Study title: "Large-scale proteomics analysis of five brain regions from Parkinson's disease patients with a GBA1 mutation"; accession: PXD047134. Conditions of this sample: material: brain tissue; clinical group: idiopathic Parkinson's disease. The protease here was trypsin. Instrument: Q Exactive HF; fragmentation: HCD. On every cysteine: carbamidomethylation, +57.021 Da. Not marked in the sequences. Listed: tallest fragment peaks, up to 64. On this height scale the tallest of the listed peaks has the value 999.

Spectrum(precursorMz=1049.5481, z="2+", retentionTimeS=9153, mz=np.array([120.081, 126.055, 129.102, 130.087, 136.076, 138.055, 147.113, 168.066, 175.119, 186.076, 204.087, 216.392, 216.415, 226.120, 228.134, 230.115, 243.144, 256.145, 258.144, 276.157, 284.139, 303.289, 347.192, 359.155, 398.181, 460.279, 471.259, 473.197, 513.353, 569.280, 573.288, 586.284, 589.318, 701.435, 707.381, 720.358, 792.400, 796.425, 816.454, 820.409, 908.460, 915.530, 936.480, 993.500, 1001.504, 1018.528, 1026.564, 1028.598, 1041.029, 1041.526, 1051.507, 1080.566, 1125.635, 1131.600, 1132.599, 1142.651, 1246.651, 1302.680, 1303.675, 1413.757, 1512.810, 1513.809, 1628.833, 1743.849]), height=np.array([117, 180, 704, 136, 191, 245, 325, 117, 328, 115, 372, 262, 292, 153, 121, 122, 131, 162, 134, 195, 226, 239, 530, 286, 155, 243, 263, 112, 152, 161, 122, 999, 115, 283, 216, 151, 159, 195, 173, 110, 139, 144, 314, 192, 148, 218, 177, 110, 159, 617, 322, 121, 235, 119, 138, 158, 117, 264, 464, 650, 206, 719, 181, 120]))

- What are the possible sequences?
  LNKDDPIGNINLAMEIAEK
Estimated probability: 0.99

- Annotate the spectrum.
  * 129.102 = y1-H2O
* 130.087 = y1-NH3
* 147.113 = y1
* 228.134 = b2
* 258.144 = y2-H2O
* 276.157 = y2
* 347.192 = y3
* 359.155 = internal KDD
* 460.279 = y4
* 471.259 = b4
* 473.197 = internal NKDD
* 586.284 = b5
* 589.318 = y5
* 720.358 = y6
* 796.425 = b7
* 1001.504 = y9-NH3
* 1018.528 = y9
* 1041.029 = prec-NH3 2+
* 1080.566 = b10
* 1131.600 = y10
* 1132.599 = y10 iso1
* 1302.680 = y12
* 1512.810 = y14

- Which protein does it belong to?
  Alpha-actinin-2 (ACTN2, P35609), residues 203 to 221.

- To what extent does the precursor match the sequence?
  Error +1.9 ppm vs. calculated m/z 1049.5461.